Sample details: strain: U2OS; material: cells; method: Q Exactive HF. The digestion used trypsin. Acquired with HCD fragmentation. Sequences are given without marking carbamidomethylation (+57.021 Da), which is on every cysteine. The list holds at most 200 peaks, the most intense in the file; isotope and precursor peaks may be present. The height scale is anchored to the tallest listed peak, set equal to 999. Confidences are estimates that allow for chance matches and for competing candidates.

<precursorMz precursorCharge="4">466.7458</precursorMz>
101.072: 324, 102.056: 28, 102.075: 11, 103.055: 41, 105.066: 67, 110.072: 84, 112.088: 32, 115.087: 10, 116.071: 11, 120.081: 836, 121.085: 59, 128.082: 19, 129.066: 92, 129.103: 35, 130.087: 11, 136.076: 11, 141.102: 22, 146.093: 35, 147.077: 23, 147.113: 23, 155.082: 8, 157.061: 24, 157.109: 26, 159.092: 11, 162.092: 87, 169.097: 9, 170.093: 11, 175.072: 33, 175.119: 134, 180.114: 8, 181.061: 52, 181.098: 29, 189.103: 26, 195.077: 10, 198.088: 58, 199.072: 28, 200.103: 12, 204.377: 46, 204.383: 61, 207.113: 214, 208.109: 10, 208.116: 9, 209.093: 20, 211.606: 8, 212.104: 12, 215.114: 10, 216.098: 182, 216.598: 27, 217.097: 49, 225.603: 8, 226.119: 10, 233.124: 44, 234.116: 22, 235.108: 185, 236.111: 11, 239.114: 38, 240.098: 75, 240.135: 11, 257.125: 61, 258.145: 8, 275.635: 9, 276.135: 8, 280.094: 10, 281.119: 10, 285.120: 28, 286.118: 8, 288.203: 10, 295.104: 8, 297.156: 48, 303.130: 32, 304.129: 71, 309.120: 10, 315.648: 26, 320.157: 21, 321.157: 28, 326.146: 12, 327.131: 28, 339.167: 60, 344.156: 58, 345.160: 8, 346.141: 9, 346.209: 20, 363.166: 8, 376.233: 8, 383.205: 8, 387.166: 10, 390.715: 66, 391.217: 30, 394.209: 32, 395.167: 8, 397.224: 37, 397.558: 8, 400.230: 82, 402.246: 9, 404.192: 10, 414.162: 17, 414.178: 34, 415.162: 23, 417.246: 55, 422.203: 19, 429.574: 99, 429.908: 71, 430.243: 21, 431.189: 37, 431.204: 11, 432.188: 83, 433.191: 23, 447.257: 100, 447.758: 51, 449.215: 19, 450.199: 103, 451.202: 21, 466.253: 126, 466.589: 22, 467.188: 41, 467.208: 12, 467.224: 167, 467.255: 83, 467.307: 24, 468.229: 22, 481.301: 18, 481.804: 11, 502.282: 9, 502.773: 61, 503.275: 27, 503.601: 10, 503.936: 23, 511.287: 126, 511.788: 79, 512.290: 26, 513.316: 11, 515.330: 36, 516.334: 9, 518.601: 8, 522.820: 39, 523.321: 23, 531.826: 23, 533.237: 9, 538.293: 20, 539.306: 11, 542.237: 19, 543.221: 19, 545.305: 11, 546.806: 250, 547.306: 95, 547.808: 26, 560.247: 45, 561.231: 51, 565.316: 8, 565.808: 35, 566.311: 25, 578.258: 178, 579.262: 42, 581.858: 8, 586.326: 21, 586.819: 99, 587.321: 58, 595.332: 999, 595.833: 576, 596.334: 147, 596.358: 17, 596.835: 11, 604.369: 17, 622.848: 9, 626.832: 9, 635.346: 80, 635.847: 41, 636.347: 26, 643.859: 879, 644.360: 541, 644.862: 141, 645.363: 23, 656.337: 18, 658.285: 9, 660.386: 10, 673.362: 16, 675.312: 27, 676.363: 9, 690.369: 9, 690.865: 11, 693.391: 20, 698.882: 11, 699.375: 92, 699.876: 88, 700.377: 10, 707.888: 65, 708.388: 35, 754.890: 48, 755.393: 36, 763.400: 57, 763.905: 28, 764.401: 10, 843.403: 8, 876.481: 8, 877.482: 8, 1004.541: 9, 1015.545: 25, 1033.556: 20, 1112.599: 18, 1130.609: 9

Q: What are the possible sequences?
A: FSSQQPPAQLSHRPQR (high, 99%)

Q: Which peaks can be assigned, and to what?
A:
imm Q 101.072
imm Q isotope 102.075
imm H 110.072
imm R-17 112.088
imm F 120.081
imm F isotope 121.085
int. PA-28 141.102
int. SS-28 147.077
int. SS-18 157.061
y1-18 157.109
int. PA 169.097
int. SS 175.072
y1 175.119
int. SQ-18 198.088
int. AQ 200.103
a2 207.113
a2 isotope 208.116
int. SQ 216.098
b2-18 217.097
int. QP 226.119
b2 235.108
b2 isotope 236.111
int. QQ 257.125
int. SSQ-18 285.120
int. PAQ 297.156
int. SSQ 303.130
b3-18 304.129
int. SQQ-18 326.146
int. SQQ 344.156
int. SQQ isotope 345.160
y3-17 383.205
y6^2+ 390.715
y6^2+ isotope 391.217
int. QPPA 394.209
y10^3+ 397.224
y10^3+ isotope 397.558
y3 400.230
a4 422.203
y11^3+ 429.574
y11^3+ isotope 429.908
y11^3+ 2nd isotope 430.243
int. SSQQ 431.189
b4-18 432.188
b4-18 isotope 433.191
y7^2+ 447.257
y7^2+ isotope 447.758
b4 450.199
b4 isotope 451.202
y8-18^2+ 502.282
y8-17^2+ 502.773
y8-17^2+ isotope 503.275
y8^2+ 511.287
y8^2+ isotope 511.788
y8^2+ 2nd isotope 512.290
y9-17^2+ 538.293
y4-17 539.306
y9^2+ 546.806
y9^2+ isotope 547.306
y9^2+ 2nd isotope 547.808
b5-18 560.247
b5-17 561.231
b5 578.258
b5 isotope 579.262
y10-18^2+ 586.326
y10-17^2+ 586.819
y10-17^2+ isotope 587.321
y10^2+ 595.332
y10^2+ isotope 595.833
y10^2+ 2nd isotope 596.334
y10^2+ 3rd isotope 596.835
y11-17^2+ 635.346
y11-17^2+ isotope 635.847
y11-17^2+ 2nd isotope 636.347
y11^2+ 643.859
y11^2+ isotope 644.360
y11^2+ 2nd isotope 644.862
y11^2+ 3rd isotope 645.363
b6-17 658.285
b6 675.312
y5-17 676.363
y5 693.391
y12-18^2+ 698.882
y12-17^2+ 699.375
y12-17^2+ isotope 699.876
y12-17^2+ 2nd isotope 700.377
y12^2+ 707.888
y12^2+ isotope 708.388
y6-17 763.400
y6-17 isotope 764.401
b8 843.403
y7-17 876.481
y7-17 isotope 877.482
y8-17 1004.541

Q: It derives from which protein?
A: Zinc finger protein 500 (ZNF500, O60304), residues 176 to 191.